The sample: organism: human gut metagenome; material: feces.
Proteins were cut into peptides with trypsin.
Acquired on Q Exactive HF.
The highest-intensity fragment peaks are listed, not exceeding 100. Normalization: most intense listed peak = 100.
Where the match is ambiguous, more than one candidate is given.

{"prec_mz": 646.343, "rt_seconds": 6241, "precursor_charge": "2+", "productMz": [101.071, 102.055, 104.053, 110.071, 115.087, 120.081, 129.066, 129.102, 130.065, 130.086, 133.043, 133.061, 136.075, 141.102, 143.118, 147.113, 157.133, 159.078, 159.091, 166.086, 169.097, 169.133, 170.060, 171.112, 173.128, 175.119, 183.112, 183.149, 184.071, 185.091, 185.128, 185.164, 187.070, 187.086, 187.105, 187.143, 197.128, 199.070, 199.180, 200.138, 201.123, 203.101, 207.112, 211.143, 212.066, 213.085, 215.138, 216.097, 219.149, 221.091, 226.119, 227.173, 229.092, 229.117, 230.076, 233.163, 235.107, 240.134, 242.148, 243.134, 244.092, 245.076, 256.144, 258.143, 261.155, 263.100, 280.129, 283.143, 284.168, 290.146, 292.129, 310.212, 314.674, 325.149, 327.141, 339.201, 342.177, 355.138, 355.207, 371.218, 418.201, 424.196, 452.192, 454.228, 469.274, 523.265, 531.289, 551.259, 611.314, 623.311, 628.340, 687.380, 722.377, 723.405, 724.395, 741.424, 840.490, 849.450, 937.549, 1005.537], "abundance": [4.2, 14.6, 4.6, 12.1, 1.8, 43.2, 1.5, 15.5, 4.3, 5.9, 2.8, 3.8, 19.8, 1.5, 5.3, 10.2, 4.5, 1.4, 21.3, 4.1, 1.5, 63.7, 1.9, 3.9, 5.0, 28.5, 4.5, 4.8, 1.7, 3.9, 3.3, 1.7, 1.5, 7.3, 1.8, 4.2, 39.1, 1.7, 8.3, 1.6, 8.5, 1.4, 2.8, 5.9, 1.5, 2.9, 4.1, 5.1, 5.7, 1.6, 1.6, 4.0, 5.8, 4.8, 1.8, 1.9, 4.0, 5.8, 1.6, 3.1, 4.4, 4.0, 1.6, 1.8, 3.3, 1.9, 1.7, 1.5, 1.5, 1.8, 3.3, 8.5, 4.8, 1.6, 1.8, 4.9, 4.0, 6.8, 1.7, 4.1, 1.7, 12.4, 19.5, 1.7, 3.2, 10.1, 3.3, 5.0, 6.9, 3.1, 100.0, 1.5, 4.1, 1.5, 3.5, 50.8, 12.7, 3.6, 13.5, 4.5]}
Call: (pyro)-QGWPVLPLQDR
Match probability: 99%
PTMs: cyclisation to pyroglutamate on the N-terminus
Theoretical neutral mass: 1290.6721 Da
Bonds covered: 8 of 10
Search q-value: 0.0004
Measured neutral mass: 1290.671 Da
Order not fixed by the main ion series: Q1-W3
Fragment matches: 101.07 = immonium Q, 159.09 = immonium W, 175.12 = y1, 290.15 = y2, 310.21 = internal-PVL, 314.67 = y5++, 327.14 = a3, 339.20 = internal-PLQ, 355.14 = b3, 371.22 = y6++, 418.20 = y3, 424.20 = a4, 452.19 = b4, 454.23 = internal-PLQD, 469.27 = y8++, 523.27 = a5, 531.29 = y4, 551.26 = b5, 611.31 = y5-NH3, 628.34 = y5, 723.41 = y6-H2O, 724.40 = y6-NH3, 741.42 = y6, 840.49 = y7, 937.55 = y8